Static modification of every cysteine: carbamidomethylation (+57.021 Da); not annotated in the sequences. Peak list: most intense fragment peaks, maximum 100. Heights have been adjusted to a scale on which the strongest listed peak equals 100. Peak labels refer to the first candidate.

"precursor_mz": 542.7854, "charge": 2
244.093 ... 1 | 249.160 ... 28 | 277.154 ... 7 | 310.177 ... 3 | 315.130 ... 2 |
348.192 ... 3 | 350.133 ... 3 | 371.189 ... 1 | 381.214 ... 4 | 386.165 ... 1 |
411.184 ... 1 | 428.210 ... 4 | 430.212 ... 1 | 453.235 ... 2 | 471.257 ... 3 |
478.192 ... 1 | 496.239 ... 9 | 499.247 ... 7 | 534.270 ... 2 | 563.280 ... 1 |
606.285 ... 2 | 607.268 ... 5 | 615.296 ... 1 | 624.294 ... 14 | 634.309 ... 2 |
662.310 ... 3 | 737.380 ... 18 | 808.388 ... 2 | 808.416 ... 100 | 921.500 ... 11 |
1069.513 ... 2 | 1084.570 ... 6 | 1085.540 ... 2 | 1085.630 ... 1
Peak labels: 310.177 = y2 | 381.214 = y3 | 496.239 = y4 | 624.294 = y5 | 737.380 = y6 | 808.416 = y7 | 921.500 = y8 | 277.154 = b2 | 348.192 = b3 | 606.285 = y5-H2O | 607.268 = y5-NH3 | 249.160 = a2 | 534.270 = precursor-NH3++ | 1084.570 = precursor | 244.093 = int(QD) | 315.130 = int(QDA) | 350.133 = int(DAY) | 428.210 = int(ALQD) | 478.192 = int(QDAY)
Best match: YIALQDAYK [0.99]
Matched intensity: 88%
Bond coverage: 7 of 8
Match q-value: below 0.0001
Protein match: CTP synthase (pyrG, B2ULX0)
Location: 299-307
Precursor neutral mass: 1083.556 Da
Order not shown by the fragments: Y8-K9

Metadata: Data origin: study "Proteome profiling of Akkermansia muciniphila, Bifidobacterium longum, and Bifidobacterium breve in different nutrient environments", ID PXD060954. Source species: Akkermansia muciniphila ATCC BAA-835. The sample: strain: ATCC BAA-835; treatment: monoculture; medium: BHI base medium; material: cell pellet; time: 24 h. Protease used: trypsin. Acquired on timsTOF Pro.